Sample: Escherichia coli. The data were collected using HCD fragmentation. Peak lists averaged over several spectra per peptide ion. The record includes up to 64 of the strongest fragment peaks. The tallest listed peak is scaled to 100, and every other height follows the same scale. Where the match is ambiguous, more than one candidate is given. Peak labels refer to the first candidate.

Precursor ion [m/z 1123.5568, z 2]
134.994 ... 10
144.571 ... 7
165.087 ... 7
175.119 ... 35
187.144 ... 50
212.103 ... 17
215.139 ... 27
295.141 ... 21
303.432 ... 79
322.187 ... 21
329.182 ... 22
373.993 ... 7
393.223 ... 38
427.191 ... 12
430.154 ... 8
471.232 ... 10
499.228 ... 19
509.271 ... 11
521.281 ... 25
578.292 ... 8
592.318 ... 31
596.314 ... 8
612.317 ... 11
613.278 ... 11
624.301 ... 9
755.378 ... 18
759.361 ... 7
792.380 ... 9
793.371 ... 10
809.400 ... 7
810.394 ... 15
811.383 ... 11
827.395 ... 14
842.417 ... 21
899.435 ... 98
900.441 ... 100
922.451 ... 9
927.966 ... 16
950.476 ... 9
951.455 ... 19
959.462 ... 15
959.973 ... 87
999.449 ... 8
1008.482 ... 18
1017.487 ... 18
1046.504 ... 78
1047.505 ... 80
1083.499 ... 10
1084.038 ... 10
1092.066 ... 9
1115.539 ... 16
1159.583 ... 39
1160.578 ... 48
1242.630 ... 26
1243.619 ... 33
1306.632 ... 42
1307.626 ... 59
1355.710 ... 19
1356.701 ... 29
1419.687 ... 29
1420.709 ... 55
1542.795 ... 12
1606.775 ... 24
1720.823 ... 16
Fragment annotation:
m/z 175.12: y1
m/z 322.19: y2
m/z 393.22: y3
m/z 521.28: y4
m/z 592.32: y5
m/z 755.38: y6
m/z 842.42: y7
m/z 899.44: y8
m/z 1046.50: y9
m/z 1159.58: y10
m/z 1306.63: y11
m/z 1419.69: y12
m/z 959.46: y16^2
m/z 215.14: b2
m/z 329.18: b3
m/z 827.40: b7
m/z 1242.63: y11-CH4SO
m/z 1355.71: y12-CH4SO
m/z 950.48: y16-H2O^2
m/z 509.27: b5-H2O
m/z 624.30: b6-NH3
m/z 809.40: b7-H2O
m/z 810.39: b7-NH3
m/z 187.14: a2
m/z 212.10: internal NP
m/z 427.19: internal NPTN
m/z 499.23: internal PTNW
m/z 612.32: internal PTNWL
m/z 900.44: y8 iso1
m/z 1047.51: y9 iso1
m/z 1160.58: y10 iso1
m/z 1243.62: y11-CH4SO iso1
m/z 1307.63: y11 iso1
m/z 1356.70: y12-CH4SO iso1
Peptide: TINPTNWLM[Oxidation]LFGSYAQAFR
How sure: near certain, 99%
PTMs: oxidation on M9; Formula: C104H152N26O28S; Matched intensity: 67%